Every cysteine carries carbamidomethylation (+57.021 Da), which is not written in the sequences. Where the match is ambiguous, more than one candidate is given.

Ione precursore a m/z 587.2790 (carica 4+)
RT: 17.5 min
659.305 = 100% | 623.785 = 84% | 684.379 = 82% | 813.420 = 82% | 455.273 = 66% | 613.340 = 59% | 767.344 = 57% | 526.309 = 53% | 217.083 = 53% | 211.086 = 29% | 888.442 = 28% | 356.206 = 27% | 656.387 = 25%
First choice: RQAVASAESEAGPGGREDSAGSEK
Estimated confidence: 0.90
Competing matches: none found
Modified residues: none
Chemical formula: C92H152N32O40
Backbone bonds with an ion: 8 of 23
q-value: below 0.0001
Neutral mass: 2345.087 Da
Order not shown by the fragments: R1-A3, S9-E10, G12-K24
Peak assignments:
  217.083 ES internal
  356.206 b3
  455.273 b4
  526.309 b5
  613.340 b6
  623.785 y13++
  656.387 a7
  659.305 y14++
  684.379 b7
  767.344 y16++
  813.420 b8

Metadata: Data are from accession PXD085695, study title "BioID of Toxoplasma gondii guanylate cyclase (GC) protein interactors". The sample was obtained from Toxoplasma gondii RH. Sample details: strain: RH; material: tachyzoites (purified from human foreskin fibroblasts); treatment: biotin 160 µM; time: 18 h; medium: D10 medium on human foreskin fibroblasts; extract: streptavidin pull-down of biotinylated proteins, on-bead trypsin digest. The peptides come from proteins digested with trypsin. Source instrument: Q Exactive.